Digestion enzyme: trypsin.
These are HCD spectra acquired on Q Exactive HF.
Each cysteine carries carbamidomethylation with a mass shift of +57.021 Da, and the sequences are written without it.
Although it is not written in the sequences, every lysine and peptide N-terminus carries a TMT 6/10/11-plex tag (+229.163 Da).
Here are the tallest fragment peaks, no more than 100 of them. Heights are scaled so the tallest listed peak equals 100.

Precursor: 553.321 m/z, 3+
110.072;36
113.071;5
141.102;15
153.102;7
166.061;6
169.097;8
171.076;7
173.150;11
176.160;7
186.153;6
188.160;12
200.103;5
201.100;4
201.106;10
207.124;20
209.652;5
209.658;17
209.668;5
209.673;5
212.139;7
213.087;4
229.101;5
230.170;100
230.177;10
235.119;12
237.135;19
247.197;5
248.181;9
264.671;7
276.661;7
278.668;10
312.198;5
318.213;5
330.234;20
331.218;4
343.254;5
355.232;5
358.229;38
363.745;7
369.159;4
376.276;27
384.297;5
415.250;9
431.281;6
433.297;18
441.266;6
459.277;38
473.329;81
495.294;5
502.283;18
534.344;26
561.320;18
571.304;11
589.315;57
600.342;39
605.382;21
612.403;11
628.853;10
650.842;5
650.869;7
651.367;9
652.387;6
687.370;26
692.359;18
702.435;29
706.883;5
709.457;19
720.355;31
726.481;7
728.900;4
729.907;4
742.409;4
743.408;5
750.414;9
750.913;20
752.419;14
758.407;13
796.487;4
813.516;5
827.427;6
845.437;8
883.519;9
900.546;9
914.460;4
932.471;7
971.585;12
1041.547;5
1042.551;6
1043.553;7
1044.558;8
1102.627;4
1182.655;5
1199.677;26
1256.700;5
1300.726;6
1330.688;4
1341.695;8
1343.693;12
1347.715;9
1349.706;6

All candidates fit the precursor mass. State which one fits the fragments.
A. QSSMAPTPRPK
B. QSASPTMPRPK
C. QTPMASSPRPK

Answer: C
b and y ions matched: 8 for A, 8 for B and 18 for C.

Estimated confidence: 99%
Peaks accounted for: 230.170 = intact tag; 330.234 = a1; 355.232 = y4-NH3(2+); 358.229 = b1; 363.745 = y4(2+); 376.276 = y1; 431.281 = a2; 441.266 = b2-H2O; 459.277 = b2; 473.329 = y2; 600.342 = y9(2+); 612.403 = y3-NH3; 650.869 = y10(2+); 651.367 = y10(2+) M+1; 687.370 = b4; 709.457 = y4-NH3; 726.481 = y4; 758.407 = b5; 796.487 = y5-NH3; 813.516 = y5; 827.427 = b6-H2O; 845.437 = b6; 883.519 = y6-NH3; 900.546 = y6; 914.460 = b7-H2O; 932.471 = b7; 971.585 = y7; 1102.627 = y8; 1182.655 = y9-NH3; 1199.677 = y9; 1300.726 = y10